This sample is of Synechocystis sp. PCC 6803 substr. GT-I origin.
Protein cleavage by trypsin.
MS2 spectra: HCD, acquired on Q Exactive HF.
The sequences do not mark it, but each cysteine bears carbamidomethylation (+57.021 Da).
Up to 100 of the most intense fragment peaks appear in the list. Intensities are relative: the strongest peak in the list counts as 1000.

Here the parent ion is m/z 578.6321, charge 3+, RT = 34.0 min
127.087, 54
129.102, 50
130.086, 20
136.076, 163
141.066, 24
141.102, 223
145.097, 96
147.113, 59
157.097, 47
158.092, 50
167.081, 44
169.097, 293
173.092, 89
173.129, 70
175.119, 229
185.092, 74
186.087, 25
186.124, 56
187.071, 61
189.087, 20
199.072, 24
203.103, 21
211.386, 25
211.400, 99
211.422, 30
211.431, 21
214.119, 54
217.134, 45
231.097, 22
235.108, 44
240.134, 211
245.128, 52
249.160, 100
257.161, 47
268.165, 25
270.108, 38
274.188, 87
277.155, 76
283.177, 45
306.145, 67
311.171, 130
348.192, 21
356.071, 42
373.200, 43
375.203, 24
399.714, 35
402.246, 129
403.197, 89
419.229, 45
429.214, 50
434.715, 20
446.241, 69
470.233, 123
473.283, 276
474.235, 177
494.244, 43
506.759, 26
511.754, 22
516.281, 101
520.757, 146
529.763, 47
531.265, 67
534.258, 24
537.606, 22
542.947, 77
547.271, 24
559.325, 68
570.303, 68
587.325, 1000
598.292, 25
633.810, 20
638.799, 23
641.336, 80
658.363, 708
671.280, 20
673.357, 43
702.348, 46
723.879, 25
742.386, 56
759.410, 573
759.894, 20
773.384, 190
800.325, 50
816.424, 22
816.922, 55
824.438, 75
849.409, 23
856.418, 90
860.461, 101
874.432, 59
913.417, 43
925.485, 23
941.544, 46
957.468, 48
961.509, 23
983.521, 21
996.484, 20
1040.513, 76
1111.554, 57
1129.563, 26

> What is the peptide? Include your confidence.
{"APAAYIADTTTANAQVR": "99%"}

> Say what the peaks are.
175.119 is y1, 274.188 is y2, 402.246 is y3, 473.283 is y4, 759.410 is y7, 860.461 is y8, 961.509 is y9, 169.097 is b2, 240.134 is b3, 311.171 is b4, 474.235 is b5, 587.325 is b6, 658.363 is b7, 773.384 is b8, 874.432 is b9, 158.092 is y1-17, 257.161 is y2-17, 570.303 is y5-17, 641.336 is y6-17, 742.386 is y7-17, 529.763 is y10-18^2, 856.418 is b9-18, 957.468 is b10-18, 1129.563 is b12-18, 141.102 is a2, 283.177 is a4, 446.241 is a5, 559.325 is a6, 145.097 is internal-TA-28, 173.092 is internal-TA, 185.092 is internal-TT-18, 186.087 is internal-AN, 187.071 is internal-AD, 203.103 is internal-TT, 235.108 is internal-AY, 249.160 is internal-YI-28, 277.155 is internal-YI, 306.145 is internal-AAY, 348.192 is internal-AYI, 403.197 is internal-PAAY, 419.229 is internal-AAYI, 516.281 is internal-PAAYI, 136.076 is immonium Y

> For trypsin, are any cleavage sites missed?
None.

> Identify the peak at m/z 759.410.
m/z 759.410 is labelled y7, which refers to the last 7 residues (TANAQVR), charge 1+.

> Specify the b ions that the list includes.
b2, b3, b4, b5, b6, b7, b8 and b9.

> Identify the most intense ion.
The peak at m/z 587.325 comes from b6, that is, the first 6 residues (APAAYI), charge 1+.